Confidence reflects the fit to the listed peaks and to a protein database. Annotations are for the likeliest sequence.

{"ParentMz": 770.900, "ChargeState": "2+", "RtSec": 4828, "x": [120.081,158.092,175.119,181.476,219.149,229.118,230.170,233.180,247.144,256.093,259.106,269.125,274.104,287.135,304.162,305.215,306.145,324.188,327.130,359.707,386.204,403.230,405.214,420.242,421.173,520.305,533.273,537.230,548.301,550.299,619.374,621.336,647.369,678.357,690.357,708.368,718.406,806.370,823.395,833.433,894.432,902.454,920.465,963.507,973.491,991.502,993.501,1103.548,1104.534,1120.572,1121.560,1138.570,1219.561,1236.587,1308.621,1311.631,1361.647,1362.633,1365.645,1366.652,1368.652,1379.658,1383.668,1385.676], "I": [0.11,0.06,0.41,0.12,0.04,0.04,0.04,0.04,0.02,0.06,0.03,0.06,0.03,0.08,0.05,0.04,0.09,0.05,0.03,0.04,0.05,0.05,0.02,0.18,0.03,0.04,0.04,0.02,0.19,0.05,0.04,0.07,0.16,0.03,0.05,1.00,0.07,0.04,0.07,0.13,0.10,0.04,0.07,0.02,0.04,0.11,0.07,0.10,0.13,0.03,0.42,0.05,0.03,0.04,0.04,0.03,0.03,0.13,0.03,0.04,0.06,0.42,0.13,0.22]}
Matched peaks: y1 at 175.119, y2 at 304.162, y3 at 403.230, y4 at 550.299, y5 at 621.336, y6 at 708.368, y7 at 823.395, y8 at 894.432, y9 at 993.501, y10 at 1121.560, b1 at 420.242, b2 at 548.301, b3 at 647.369, b4 at 718.406, b5 at 833.433, b6 at 920.465, b7 at 991.502, b8 at 1138.570, y1-NH3 at 158.092, y2-NH3 at 287.135, y3-NH3 at 386.204, y4-NH3 at 533.273, y6-H2O at 690.357, y7-NH3 at 806.370, y10-H2O at 1103.548, y10-NH3 at 1104.534, b6-H2O at 902.454, b7-H2O at 973.491, a2 at 520.305, a3 at 619.374, a7 at 963.507, int. FV-CO at 219.149, int. VE at 229.118, int. FV at 247.144, int. AN(+0.98)S-H2O at 256.093, int. AN(+0.98)S at 274.104, int. SAF at 306.145, int. SAFV at 405.214, int. N(+0.98)SAF at 421.173, immonium F at 120.081, intact tag at 305.215
Rank 1: (+304.21)-DQVAN(+0.98)SAFVER, 99%
Modified residues: a TMTpro tag on the N-terminus and deamidation on N5 | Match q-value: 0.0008 | Measured neutral mass: 1539.785 Da

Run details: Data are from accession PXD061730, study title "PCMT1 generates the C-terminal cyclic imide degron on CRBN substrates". Organisms in this study: Homo sapiens and Mus musculus. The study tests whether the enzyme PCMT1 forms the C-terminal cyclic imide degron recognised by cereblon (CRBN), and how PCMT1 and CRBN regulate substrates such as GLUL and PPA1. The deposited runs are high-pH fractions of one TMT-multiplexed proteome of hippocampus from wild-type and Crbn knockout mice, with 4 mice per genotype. enzyme=trypsin. How were the spectra acquired? On Orbitrap Eclipse, using HCD.